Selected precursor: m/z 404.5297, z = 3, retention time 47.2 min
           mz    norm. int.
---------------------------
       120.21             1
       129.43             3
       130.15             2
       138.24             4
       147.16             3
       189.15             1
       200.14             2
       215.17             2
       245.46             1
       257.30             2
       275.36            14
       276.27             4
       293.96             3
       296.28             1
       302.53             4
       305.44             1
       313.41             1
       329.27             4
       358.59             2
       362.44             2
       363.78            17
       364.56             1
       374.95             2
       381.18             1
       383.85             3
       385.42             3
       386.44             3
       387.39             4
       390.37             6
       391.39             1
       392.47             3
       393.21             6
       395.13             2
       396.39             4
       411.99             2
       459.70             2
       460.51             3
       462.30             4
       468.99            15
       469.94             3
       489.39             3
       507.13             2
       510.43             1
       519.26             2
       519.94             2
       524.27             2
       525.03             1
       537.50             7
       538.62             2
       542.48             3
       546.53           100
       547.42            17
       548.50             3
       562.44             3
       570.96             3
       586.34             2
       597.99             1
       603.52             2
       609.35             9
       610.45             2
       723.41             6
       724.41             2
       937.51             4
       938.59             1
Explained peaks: {"y8++": 468.99, "y2": 275.36, "b5": 609.35, "b6": 723.41, "y3": 390.37, "y5++": 302.53, "y2++": 138.24, "b8": 937.51, "b4": 462.30, "y4": 489.39, "b6 13C": 724.41, "b5 13C": 610.45, "y2-H2O": 257.30, "y3 13C": 391.39, "b8 13C": 938.59}
Match: C[Propionamide]TEGFNVDKK, 90%
Mods: propionamide on C1 | Elemental formula: C51H82N14O18S | Error: +1.7 ppm | Cleavages seen: 6 of 9 | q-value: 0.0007

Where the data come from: Sample origin: Homo sapiens. Conditions of this sample: material: carotid atherosclerotic plaque tissue; clinical group: carotid atherosclerosis; method: SDS-PAGE in-gel tryptic digest, label-free LC-MS/MS; fraction: gel band 9. Digestion enzyme: trypsin. Dissociation method: CID. MS2 resolution: low (0.5 m/z tolerance).